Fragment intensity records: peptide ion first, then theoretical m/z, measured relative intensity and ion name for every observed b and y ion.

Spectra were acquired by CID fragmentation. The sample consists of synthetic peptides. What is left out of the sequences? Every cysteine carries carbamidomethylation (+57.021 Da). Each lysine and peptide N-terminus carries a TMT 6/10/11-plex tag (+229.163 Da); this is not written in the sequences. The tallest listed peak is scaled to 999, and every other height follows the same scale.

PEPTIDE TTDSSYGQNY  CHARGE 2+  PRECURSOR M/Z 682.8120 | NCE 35
296.1241 333 y2
331.2179 37 b1
424.1827 74 y3
432.2656 55 b2
481.2041 278 y4
547.2925 111 b3
634.3245 185 b4
644.2675 259 y5
721.3566 444 b5
731.2995 74 y6
818.3315 55 y7
884.4199 999 b6
933.3585 19 y8
941.4413 185 b7
1034.4061 19 y9
1069.4999 925 b8
1183.5428 55 b9

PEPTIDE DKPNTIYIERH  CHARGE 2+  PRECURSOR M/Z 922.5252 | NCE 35
345.1971 49 b1
645.8765 73 b7 2+
702.4550 146 b2
717.3679 24 y5
750.4302 999 y10 2+
766.9399 73 b9 2+
830.4519 49 y6
844.9904 268 b10 2+
1127.6825 49 b6
1142.5953 122 y9
1290.7458 49 b7
1403.8298 24 b8
1499.8531 73 y10
1532.8724 73 b9
1688.9736 49 b10

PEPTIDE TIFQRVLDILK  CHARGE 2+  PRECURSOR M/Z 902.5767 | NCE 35
331.2179 30 b1
376.2757 320 y1
415.7811 30 y5 2+
444.3019 30 b2
489.3598 150 y2
543.3658 30 y7 2+
544.3449 40 b7 2+
591.3704 40 b3
601.8584 130 b8 2+
602.4438 879 y3
607.3951 30 y8 2+
658.4004 200 b9 2+
680.9293 50 y9 2+
714.9424 30 b10 2+
717.4708 120 y4
719.4290 40 b4
737.4714 90 y10 2+
830.5549 80 y5
875.5300 100 b5
929.6233 50 y6
974.5984 30 b6
1085.7244 20 y7
1087.6825 70 b7
1202.7095 999 b8
1213.7830 10 y8
1315.7936 70 b9
1360.8514 30 y9
1428.8776 100 b10
1473.9354 10 y10

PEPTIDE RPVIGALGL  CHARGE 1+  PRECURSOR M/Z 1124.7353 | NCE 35
386.2713 869 b1
483.3241 50 b2
543.3501 100 y6
582.3925 180 b3
642.4185 40 y7
695.4766 300 b4
739.4713 719 y8
752.4980 270 b5
823.5352 400 b6
936.6192 500 b7
993.6407 999 b8

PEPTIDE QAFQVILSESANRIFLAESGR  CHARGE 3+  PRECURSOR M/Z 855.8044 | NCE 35
319.1725 263 y3
358.2288 223 b1
429.2659 210 b2
448.2150 66 y4
519.2521 118 y5
524.7985 26 y9 2+
576.3343 197 b3
581.8200 26 y10 2+
617.3386 53 y11 2+
632.3362 158 y6
660.8546 920 y12 2+
704.3929 526 b4
725.3759 92 y13 2+
768.8919 171 y14 2+
779.4046 381 y7
803.4613 710 b5
825.4339 145 y15 2+
837.4623 421 b13 2+
881.9760 223 y16 2+
892.4887 276 y8
894.0043 250 b14 2+
916.5453 434 b6
931.5101 210 y17 2+
967.5385 381 b15 2+
995.5394 250 y18 2+
1024.0806 381 b16 2+
1029.6294 237 b7
1048.5898 26 y9
1059.5991 394 b17 2+
1069.0736 539 y19 2+
1104.5922 999 y20 2+
1116.6615 105 b8
1124.1204 920 b18 2+
1162.6327 26 y10
1167.6364 105 b19 2+
1196.1471 434 b20 2+
1245.7041 145 b9
1320.7019 26 y12
1332.7361 53 b10
1403.7732 13 b11
1517.8162 13 b12
1536.7765 13 y14

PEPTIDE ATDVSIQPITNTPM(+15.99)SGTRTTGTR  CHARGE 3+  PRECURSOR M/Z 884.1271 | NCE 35
517.2819 799 b3
703.3824 200 b5
816.4664 200 b6
853.9282 200 y16 2+
944.5250 599 b7
1067.5497 999 y20 2+
1175.5870 200 y22 2+

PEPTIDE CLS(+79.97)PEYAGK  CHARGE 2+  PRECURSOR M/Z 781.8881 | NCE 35
376.2757 80 y1
390.2009 70 b1
433.2972 60 y2
503.2849 80 b2
504.3343 110 y3
667.3976 140 y4
670.2833 50 b3
767.3361 70 b4
796.4402 10 y5
893.4930 999 y6
896.3787 80 b5
1059.4420 70 b6
1060.4913 40 y7
1130.4791 30 b7
1173.5754 30 y8
1187.5005 10 b8

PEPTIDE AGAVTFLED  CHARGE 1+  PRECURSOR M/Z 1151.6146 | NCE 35
358.2288 70 b2
429.2659 170 b3
528.3343 220 b4
629.3820 529 b5
776.4504 490 b6
851.4146 20 y8
889.5345 549 b7
1018.5771 999 b8

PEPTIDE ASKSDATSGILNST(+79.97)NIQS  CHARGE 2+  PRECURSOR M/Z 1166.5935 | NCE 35
461.2354 20 y4
632.3509 50 b9 2+
688.8929 160 b10 2+
729.2815 20 y6
745.4973 300 b3
802.4564 310 b12 2+
832.5293 70 b4
843.3244 50 y7
845.9724 120 b13 2+
936.4794 450 b14 2+
947.5562 999 b5
956.4084 80 y8
993.5009 190 b15 2+
1016.4935 40 y17 2+
1018.5933 170 b6
1050.0430 779 b16 2+
1069.4926 70 y9
1114.0723 799 b17 2+
1119.6410 320 b7
1126.5140 260 y10
1206.6731 60 b8
1263.6945 110 b9
1376.7786 400 b10
1385.6309 120 y13
1489.8627 270 b11
1603.9055 230 b12
1690.9376 10 b13

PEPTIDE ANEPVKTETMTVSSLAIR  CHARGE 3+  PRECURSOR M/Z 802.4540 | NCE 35
288.2030 10 y2
301.2073 90 b1
359.2401 50 y3
415.2502 130 b2
472.3242 70 y4
489.2761 30 y9 2+
539.7999 20 y10 2+
544.2928 420 b3
549.3396 350 b6 2+
559.3562 70 y5
599.8635 170 b7 2+
604.3212 10 y11 2+
641.3456 60 b4
646.3882 200 y6
654.8450 30 y12 2+
664.3847 539 b8 2+
714.9086 200 b9 2+
740.4140 120 b5
745.4567 150 y7
780.4288 170 b10 2+
830.9526 120 b11 2+
833.4740 240 y13 2+
846.5043 170 y8
880.4869 170 b12 2+
883.0082 30 y14 2+
924.0029 90 b13 2+
931.5345 999 y15 2+
967.5189 160 b14 2+
977.5448 150 y9
996.0558 50 y16 2+
1024.0609 50 b15 2+
1053.0773 250 y17 2+
1059.5795 320 b16 2+
1078.5925 250 y10
1097.6719 20 b6
1116.1215 200 b17 2+
1198.7196 10 b7
1207.6351 90 y11
1308.6827 110 y12
1428.8098 10 b9